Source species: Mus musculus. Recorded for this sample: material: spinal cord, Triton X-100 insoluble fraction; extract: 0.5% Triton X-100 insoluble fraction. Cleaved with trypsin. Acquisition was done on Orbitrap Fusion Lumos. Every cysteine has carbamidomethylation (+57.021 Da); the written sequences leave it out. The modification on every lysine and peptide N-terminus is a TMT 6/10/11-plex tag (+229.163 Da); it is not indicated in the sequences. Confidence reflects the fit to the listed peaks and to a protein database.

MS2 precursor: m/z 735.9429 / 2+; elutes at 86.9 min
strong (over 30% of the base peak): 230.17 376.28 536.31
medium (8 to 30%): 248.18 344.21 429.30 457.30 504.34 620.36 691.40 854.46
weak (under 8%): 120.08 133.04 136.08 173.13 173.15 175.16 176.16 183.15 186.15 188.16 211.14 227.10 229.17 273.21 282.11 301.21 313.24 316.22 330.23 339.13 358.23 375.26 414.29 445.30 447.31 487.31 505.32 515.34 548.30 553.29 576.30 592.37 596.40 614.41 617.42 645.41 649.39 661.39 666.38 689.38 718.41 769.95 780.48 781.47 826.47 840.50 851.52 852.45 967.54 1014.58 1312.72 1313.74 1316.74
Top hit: NLYAYIQK [confident]
Molecular formula: C64[13C]8H113N13[15N]2O17 | Calculated mass: 1469.8648 Da | Error: +4.4 ppm | Backbone bonds with an ion: 7 of 7 | From protein: Receptor-type tyrosine-protein phosphatase delta (Ptprd, Q64487) | Position in protein: 1624-1631 | Species: Mus musculus | Precursor neutral mass: 1469.871 Da | Residues whose order the peaks leave open: none
Assignments:
mz,ion
376.28,y_1+
504.34,y_2+
617.42,y_3+
780.48,y_4+
851.52,y_5+
1014.58,y_6+
344.21,b_1+
457.30,b_2+
620.36,b_3+
691.40,b_4+
854.46,b_5+
967.54,b_6+
487.31,y_2-NH3+
316.22,a_1+
429.30,a_2+
592.37,a_3+
826.47,a_5+
136.08,Y immonium
230.17,intact tag